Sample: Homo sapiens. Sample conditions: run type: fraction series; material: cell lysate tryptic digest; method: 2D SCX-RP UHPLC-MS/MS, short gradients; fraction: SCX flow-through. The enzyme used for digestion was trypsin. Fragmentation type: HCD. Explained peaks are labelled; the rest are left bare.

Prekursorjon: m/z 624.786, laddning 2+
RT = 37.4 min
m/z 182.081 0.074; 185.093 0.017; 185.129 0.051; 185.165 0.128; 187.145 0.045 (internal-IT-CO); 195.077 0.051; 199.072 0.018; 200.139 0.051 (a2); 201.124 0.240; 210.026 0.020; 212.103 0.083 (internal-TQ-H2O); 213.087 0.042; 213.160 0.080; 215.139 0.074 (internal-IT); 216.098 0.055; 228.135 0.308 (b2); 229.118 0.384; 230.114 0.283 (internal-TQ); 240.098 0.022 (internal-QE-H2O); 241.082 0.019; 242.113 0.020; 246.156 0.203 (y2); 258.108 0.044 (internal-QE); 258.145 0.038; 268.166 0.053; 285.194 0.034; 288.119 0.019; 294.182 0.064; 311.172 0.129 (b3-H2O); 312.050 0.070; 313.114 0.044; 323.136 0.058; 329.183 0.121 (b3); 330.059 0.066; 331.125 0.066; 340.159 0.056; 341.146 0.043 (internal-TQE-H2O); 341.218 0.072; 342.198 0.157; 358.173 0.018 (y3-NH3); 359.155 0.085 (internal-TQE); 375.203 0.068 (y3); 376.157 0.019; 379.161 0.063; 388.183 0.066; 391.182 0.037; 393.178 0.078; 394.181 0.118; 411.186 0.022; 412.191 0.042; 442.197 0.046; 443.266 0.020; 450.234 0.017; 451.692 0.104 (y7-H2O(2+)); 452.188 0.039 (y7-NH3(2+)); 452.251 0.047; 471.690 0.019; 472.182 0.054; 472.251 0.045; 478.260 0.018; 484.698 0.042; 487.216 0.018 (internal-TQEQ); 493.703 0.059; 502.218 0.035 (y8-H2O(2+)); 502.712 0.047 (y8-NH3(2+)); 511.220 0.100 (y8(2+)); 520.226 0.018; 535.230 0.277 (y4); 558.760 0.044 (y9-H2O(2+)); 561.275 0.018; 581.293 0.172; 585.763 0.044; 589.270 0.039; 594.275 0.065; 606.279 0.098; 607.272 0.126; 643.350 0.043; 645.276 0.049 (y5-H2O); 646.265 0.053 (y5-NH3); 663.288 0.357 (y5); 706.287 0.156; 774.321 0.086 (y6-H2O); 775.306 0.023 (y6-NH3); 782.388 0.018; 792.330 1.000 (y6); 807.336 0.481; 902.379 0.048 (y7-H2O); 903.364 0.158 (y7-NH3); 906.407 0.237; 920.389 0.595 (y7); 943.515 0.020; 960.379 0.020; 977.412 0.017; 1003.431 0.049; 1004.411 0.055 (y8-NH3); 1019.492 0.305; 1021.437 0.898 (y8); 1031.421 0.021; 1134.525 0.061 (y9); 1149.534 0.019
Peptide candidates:
1. [+43.0058]-AITQEQC[+57.0215]EAR [secure]
Monoisotopic mass: 1247.5564 Da; Share of listed intensity explained: 54%; Backbone bonds with an ion: 8 of 9; Species: Homo sapiens; Precursor neutral mass: 1247.557 Da; Order taken from the database: A9-R10